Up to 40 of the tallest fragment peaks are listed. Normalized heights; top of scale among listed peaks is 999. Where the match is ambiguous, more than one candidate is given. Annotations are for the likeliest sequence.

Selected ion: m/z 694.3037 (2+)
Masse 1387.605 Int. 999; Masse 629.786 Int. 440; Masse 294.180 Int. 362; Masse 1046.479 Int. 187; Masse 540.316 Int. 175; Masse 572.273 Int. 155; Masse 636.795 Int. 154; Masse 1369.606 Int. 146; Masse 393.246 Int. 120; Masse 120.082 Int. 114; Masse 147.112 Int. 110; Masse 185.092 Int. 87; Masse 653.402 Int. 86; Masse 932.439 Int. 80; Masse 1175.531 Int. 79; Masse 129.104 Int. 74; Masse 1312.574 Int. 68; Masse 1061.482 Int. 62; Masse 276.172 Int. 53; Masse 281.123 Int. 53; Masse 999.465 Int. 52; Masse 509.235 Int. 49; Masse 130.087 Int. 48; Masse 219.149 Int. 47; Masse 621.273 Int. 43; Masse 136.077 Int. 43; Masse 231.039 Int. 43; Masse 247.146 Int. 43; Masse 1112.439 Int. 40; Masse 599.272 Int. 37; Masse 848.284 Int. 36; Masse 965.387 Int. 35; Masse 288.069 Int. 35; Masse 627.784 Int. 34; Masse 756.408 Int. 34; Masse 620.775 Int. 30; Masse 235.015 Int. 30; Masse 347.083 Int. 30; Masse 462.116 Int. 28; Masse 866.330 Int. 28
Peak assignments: 147.112 y1 | 294.180 y2 | 393.246 y3 | 540.316 y4 | 653.402 y5 | 1061.482 y6 | 1175.531 y7 | 636.795 y8++ | 848.284 b5 | 130.087 y1-NH3 | 276.172 y2-H2O | 185.092 a2 | 1387.605 p | 120.082 imm. F
Sequences that fit:
1) DPNC(+305.07)IFVFK	85%
Modifications: glutathionylation on C4
Elemental formula: C61H90N14O19S2
Intensity explained: 57%
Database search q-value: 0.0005
Observed mass: 1386.593 Da

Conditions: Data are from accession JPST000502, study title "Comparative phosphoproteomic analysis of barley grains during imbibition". Conditions of this sample: organism: Hordeum vulgare; strain: Golden Promise; material: embryo; extract: phosphopeptide enrichment (HAMMOC, titania). The sample was digested using trypsin. Source instrument: TripleTOF 5600.